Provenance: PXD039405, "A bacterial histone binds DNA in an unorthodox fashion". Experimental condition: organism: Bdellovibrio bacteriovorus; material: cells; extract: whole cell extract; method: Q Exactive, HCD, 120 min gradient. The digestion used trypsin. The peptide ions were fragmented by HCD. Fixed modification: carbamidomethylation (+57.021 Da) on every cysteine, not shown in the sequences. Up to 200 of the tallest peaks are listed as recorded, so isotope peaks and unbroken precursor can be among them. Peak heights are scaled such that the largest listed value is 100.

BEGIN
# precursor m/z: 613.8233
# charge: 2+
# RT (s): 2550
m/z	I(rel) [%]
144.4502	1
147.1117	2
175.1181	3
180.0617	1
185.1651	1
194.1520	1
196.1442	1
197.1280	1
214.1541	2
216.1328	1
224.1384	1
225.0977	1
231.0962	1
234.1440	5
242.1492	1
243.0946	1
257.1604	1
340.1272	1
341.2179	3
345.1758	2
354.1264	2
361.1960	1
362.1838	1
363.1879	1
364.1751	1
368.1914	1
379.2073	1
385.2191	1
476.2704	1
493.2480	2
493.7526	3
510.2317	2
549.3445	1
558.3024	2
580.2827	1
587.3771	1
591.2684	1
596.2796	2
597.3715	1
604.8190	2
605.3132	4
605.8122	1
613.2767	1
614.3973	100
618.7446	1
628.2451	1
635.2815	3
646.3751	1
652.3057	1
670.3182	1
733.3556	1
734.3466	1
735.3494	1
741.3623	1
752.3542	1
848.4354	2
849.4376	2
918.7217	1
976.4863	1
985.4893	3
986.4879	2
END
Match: QIHSDAVIESK [confident, 99%]
PTMs: none
Precursor mass error: +1.5 ppm
Bond coverage: 7 of 10
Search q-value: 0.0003
Protein's organism: Bdellovibrio bacteriovorus
Precursor neutral mass: 1225.632 Da
Order not fixed by the main ion series: Q1-I2, S4-D5, I8-E9
Identified fragments: 147.1117: y1+, 234.1440: y2+, 476.2704: y4+, 646.3751: y6+, 848.4354: y8+, 985.4893: y9+, 493.2480: y9++, 242.1492: b2+, 379.2073: b3+, 652.3057: b6+, 216.1328: y2-H2O+, 345.1758: y3-H2O+, 224.1384: b2-H2O+, 361.1960: b3-H2O+, 362.1838: b3-NH3+, 635.2815: b6-NH3+, 733.3556: b7-H2O+, 734.3466: b7-NH3+, 214.1541: a2+, 604.8190: p-H2O++, 605.3132: p-NH3++, 225.0977: HS internal, 493.7526: y9++ isotope, 605.8122: p-NH3++ isotope, 735.3494: b7-NH3+ isotope, 849.4376: y8+ isotope, 986.4879: y9+ isotope